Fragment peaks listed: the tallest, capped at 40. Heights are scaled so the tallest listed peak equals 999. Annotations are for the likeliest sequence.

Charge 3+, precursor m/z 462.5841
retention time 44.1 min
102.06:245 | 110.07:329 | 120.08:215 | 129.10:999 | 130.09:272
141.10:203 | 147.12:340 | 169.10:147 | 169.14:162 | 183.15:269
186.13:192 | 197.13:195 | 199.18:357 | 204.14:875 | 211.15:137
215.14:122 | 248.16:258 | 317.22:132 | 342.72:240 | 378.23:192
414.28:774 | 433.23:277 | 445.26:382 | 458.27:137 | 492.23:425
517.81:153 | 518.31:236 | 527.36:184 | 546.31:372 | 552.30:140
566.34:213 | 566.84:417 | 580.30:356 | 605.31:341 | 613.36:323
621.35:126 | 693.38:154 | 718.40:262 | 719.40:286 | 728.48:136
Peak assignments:
| m/z | ion |
|---|---|
| 102.06 | a(1) |
| 110.07 | immonium H |
| 120.08 | immonium F |
| 215.14 | a(2) |
| 433.23 | b(4)-H2O |
| 445.26 | y(4) |
| 546.31 | y(5) |
| 580.30 | b(5)-H2O |
| 693.38 | b(6)-H2O |
Putative peptide: ELAHFLETGNVR (tentative, 60%); else something else (tentative, 40%)

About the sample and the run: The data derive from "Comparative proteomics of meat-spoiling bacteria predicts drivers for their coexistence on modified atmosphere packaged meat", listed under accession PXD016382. Recorded for this sample: material: bacterial cells; medium: meat simulation medium; time: exponential growth phase. Enzyme: trypsin. Note that the data were acquired on Q Exactive HF-X with HCD fragmentation.